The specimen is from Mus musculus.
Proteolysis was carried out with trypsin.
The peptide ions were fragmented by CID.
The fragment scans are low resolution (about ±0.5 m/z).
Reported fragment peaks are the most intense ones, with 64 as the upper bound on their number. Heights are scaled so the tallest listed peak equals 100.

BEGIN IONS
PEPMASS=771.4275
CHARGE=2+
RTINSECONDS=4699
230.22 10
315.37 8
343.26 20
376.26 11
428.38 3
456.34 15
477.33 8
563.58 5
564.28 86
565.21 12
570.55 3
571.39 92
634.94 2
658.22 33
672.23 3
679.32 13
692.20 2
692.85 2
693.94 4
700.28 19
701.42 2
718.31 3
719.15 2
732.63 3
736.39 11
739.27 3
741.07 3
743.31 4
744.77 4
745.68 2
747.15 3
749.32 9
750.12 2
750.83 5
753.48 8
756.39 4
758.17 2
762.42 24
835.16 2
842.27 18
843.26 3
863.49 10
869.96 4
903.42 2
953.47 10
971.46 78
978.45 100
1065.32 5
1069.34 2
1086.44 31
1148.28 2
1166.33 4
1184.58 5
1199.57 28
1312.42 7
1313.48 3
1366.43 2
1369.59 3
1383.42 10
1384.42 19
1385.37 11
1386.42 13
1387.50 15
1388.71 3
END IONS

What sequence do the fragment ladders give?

Precursor (2+) at m/z 771.4275: neutral mass 1540.840 Da.

We read the y series from the C-terminus, starting from water plus a proton (19.018):
y1 376.26: +357.24 = K(+229.16)
y2 477.33: +101.07 = T
y3 564.28: +86.95 = S
y4 679.32: +115.04 = D
y5 842.27: +162.95 = Y
y6 971.46: +129.19 = E
y7 1086.44: +114.98 = D
y8 1199.57: +113.13 = L/I
What is left from the last y ion to MH+: 342.28 = L/I with the terminal +229.16

b ladder (N-terminus first), start = proton (1.007):
b1 343.26: +342.25 = L/I with the terminal +229.16
b2 456.34: +113.08 = L/I
b3 571.39: +115.05 = D
b4 700.28: +128.89 = E
b5 863.49: +163.21 = Y
b6 978.45: +114.96 = D
Gap from the last b ion to MH+ - H2O: 545.39 = a gap (residues unknown)

The spectrum matches [+229.1629]-LIDEYDSTK[+229.1629], whose calculated mass is 1540.839 Da. These steps cannot tell L from I.

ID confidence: secure
Marked peaks: 376.26 = y1, 477.33 = y2, 564.28 = y3, 679.32 = y4, 842.27 = y5, 971.46 = y6, 1086.44 = y7, 1199.57 = y8, 343.26 = b1, 456.34 = b2, 571.39 = b3, 700.28 = b4, 863.49 = b5, 978.45 = b6, 953.47 = y6-18, 315.37 = a1, 428.38 = a2, 762.42 = prec-18^2, 565.21 = y3 iso1, 701.42 = b4 iso1, 843.26 = y5 iso1